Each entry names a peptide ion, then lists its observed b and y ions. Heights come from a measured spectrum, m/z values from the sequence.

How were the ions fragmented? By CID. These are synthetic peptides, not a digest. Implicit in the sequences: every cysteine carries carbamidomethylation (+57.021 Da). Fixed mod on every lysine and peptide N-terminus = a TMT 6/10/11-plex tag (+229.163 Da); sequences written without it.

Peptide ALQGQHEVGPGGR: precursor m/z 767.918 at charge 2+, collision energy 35
289.16 1 y3
301.21 21 b1
386.21 16 y4
414.29 21 b2
432.75 6 b6(2+)
443.24 28 y5
497.25 12 y10(2+)
542.30 75 y6
546.80 7 b8(2+)
575.31 9 b9(2+)
599.37 8 b4
617.82 8 y12(2+)
623.84 3 b10(2+)
652.35 4 b11(2+)
671.35 19 y7
680.86 11 b12(2+)
727.43 33 b5
808.41 24 y8
864.49 21 b6
936.46 7 y9
993.49 100 y10
1092.60 36 b8
1121.54 19 y11
1149.62 15 b9
1234.63 24 y12
1246.67 1 b10
1303.70 2 b11
1360.72 10 b12

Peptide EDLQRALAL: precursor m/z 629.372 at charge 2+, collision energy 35
203.14 1 y2
359.21 13 b1
436.25 36 b5(2+)
471.76 24 b6(2+)
474.24 100 b2
528.31 61 b7(2+)
543.36 4 y5
563.82 82 b8(2+)
587.32 17 b3
671.42 11 y6
715.38 9 b4
784.50 97 y7
871.48 1 b5
899.53 16 y8
942.52 1 b6
1055.60 3 b7
1126.64 1 b8

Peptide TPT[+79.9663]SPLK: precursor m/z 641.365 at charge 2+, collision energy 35
331.22 33 b1
376.28 11 y1
427.73 2 y5(2+)
428.27 3 b2
476.26 2 y6(2+)
489.36 3 y2
586.41 36 y3
609.28 38 b3
673.44 100 y4
696.32 6 b4
793.37 1 b5
854.46 17 y5
906.45 3 b6
951.51 16 y6

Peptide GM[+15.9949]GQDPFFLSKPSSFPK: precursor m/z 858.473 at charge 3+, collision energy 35
473.33 21 y2
624.89 7 y7(2+)
668.41 14 y8(2+)
724.95 7 y9(2+)
734.33 64 b5
831.39 29 b6
841.95 50 b11(2+)
891.51 57 y6
920.54 100 y12(2+)
978.46 7 b7
1051.05 14 b15(2+)

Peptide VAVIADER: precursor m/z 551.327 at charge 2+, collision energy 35
175.12 7 y1
304.16 79 y2
329.24 4 b1
400.28 3 b2
499.34 6 b3
603.31 1 y5
612.43 6 b4
683.47 4 b5
702.38 2 y6
773.42 5 y7
798.49 100 b6
927.53 4 b7

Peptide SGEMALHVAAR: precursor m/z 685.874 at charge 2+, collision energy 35
246.16 2 y2
317.19 14 y3
374.22 8 b2
416.26 9 y4
478.25 100 b7(2+)
503.27 43 b3
527.78 35 b8(2+)
553.32 23 y5
563.30 55 b9(2+)
598.82 20 b10(2+)
634.31 23 b4
666.40 18 y6
705.34 41 b5
737.44 18 y7
818.43 86 b6
868.48 42 y8
955.49 22 b7
997.52 8 y9
1054.55 35 y10
1125.59 12 b9
1196.63 23 b10

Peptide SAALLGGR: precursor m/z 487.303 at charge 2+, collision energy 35
175.12 16 y1
232.14 2 y2
289.16 15 y3
317.20 19 b1
388.24 17 b2
402.25 11 y4
459.28 41 b3
515.33 13 y5
572.36 100 b4
586.37 24 y6
657.40 39 y7
685.44 81 b5
742.47 32 b6
799.49 39 b7

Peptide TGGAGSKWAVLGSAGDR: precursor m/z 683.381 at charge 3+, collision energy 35
331.22 4 b1
347.17 1 y3
388.24 2 b2
445.26 1 b3
505.24 3 y5
509.31 11 b7(2+)
516.30 3 b4
562.26 13 y6
573.32 2 b5
602.35 12 b8(2+)
637.87 28 b9(2+)
660.35 4 b6
675.34 18 y7
687.40 14 b10(2+)
738.41 2 y12(2+)
743.94 36 b11(2+)
766.92 4 y13(2+)
772.45 10 b12(2+)
774.41 10 y8
802.44 3 y14(2+)
815.97 12 b13(2+)
830.95 5 y15(2+)
845.45 8 y9
851.49 8 b14(2+)
859.46 32 y16(2+)
937.51 100 b16(2+)
1031.53 6 y10
1717.92 3 y16

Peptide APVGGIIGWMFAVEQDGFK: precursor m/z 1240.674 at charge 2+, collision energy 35
376.28 30 y1
398.26 2 b2
497.33 8 b3
523.34 10 y2
554.35 7 b4
580.37 83 y3
611.37 19 b5
635.34 2 y9(2+)
695.39 13 y4
700.86 4 y10(2+)
724.46 44 b6
793.90 4 y11(2+)
822.41 12 y12(2+)
823.45 32 y5
837.54 36 b7
878.95 7 y13(2+)
894.56 26 b8
935.49 6 y14(2+)
952.49 55 y6
964.00 5 y15(2+)
992.51 6 y16(2+)
1042.05 3 y17(2+)
1051.56 30 y7
1080.64 36 b9
1090.57 20 y18(2+)
1122.60 41 y8
1211.68 100 b10
1269.67 34 y9
1358.75 23 b11
1400.71 43 y10
1429.79 24 b12
1528.85 25 b13
1586.79 17 y11
1643.81 61 y12
1657.90 14 b14
1756.89 27 y13
1785.96 6 b15
1869.98 3 y14
1900.98 49 b16
1927.00 6 y15
1958.00 2 b17
1984.02 9 y16

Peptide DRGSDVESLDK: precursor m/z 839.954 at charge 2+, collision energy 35
345.20 4 b1
376.28 75 y1
380.69 1 b5(2+)
491.30 5 y2
494.75 1 b7(2+)
501.30 6 b2
604.39 3 y3
645.35 3 b4
652.32 19 b10(2+)
667.86 42 y10(2+)
691.42 23 y4
760.38 98 b5
820.46 12 y5
859.45 5 b6
919.53 92 y6
988.49 18 b7
1034.56 3 y7
1075.52 1 b8
1121.59 2 y8
1178.61 12 y9
1188.61 5 b9
1303.63 100 b10
1334.71 4 y10

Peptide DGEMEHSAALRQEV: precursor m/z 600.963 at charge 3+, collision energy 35
345.20 7 b1
358.21 1 y6(2+)
464.71 70 b6(2+)
505.77 31 y9(2+)
508.22 52 b7(2+)
531.29 49 y4
543.74 15 b8(2+)
570.29 15 y10(2+)
579.26 37 b9(2+)
635.81 19 y11(2+)
644.37 30 y5
662.30 22 b4
713.85 21 b11(2+)
715.41 49 y6
728.85 4 y13(2+)
777.88 9 b12(2+)
786.45 69 y7
791.34 100 b5
842.40 16 b13(2+)
873.48 79 y8
928.40 1 b6
1010.54 4 y9

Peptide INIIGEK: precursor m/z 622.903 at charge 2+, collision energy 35
343.25 39 b1
376.28 48 y1
451.78 1 y6(2+)
457.30 50 b2
505.32 16 y2
562.34 91 y3
570.38 66 b3
675.42 93 y4
683.47 52 b4
740.49 13 b5
788.51 31 y5
869.53 37 b6
902.55 100 y6

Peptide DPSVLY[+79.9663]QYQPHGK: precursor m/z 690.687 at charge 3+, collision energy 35
217.15 1 y2(2+)
285.68 16 y3(2+)
334.21 24 y4(2+)
345.20 47 b1
376.28 29 y1
398.24 2 y5(2+)
433.30 47 y2
442.25 2 b2
479.77 5 y6(2+)
529.28 9 b3
543.80 3 y7(2+)
570.36 24 y3
628.35 29 b4
665.31 29 y8(2+)
667.41 100 y4
721.86 3 y9(2+)
741.43 34 b5
771.39 4 y10(2+)
795.47 4 y5
814.91 12 y11(2+)
819.38 11 b11(2+)
847.89 5 b12(2+)
863.43 71 y12(2+)
958.53 15 y6
984.46 14 b6
1086.59 2 y7
1112.52 22 b7
1275.59 15 b8
1403.64 28 b9

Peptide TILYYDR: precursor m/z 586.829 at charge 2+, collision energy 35
175.12 22 y1
290.15 1 y2
331.22 16 b1
444.30 18 b2
453.21 4 y3
557.39 34 b3
616.27 10 y4
720.45 40 b4
729.36 16 y5
842.44 17 y6
883.51 16 b5
998.54 100 b6